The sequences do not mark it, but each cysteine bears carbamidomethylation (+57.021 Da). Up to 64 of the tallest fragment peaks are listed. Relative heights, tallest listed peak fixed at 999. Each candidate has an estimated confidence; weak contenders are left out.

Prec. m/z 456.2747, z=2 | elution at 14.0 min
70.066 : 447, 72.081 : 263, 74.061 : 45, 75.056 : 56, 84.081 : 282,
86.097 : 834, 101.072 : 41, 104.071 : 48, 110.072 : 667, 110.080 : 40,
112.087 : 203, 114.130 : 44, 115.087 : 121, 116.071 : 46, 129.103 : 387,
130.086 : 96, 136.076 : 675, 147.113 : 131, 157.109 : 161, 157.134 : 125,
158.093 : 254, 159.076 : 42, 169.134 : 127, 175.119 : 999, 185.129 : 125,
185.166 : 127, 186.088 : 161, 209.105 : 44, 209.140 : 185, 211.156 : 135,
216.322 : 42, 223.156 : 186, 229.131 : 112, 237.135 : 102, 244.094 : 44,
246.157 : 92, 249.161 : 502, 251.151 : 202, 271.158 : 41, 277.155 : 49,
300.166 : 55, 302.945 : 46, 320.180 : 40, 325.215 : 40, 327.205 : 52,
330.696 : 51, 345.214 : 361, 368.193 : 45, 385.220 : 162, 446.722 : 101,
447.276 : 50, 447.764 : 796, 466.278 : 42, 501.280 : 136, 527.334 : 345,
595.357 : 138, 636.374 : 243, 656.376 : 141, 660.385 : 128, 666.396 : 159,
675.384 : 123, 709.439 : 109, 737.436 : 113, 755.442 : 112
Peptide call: RVEPLAAR
Confidence in the match: very high
Share of listed intensity explained: 50%
Backbone bonds with an ion: 6 of 7
Source protein: Uncharacterized protein (FRAAL5636, Q0RE43)
Observed mass: 910.535 Da
Order not fixed by the main ion series: P4-L5
Ions assigned: {"175.119": "y1", "86.097": "immonium L/I", "447.764": "p-NH3++", "70.066": "immonium P", "527.334": "y5", "72.081": "immonium V", "158.093": "y1-NH3", "112.087": "immonium R-NH3", "385.220": "b3", "157.109": "y1-H2O", "666.396": "b6", "656.376": "y6", "595.357": "b5", "185.129": "int(LA)", "157.134": "int(LA-CO)", "737.436": "b7", "229.131": "y2-NH3", "755.442": "y7", "709.439": "a7", "246.157": "y2", "300.166": "y3-NH3", "447.276": "p-H2O++", "368.193": "b3-NH3", "320.180": "y6-NH3++"}

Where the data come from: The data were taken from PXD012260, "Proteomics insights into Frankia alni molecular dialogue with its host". Sample origin: Frankia alni ACN14a. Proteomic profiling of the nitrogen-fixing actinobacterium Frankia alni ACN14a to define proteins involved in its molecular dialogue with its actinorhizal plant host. Sample details: strain: ACN14a. The sample was digested using trypsin. Data acquired on Q Exactive.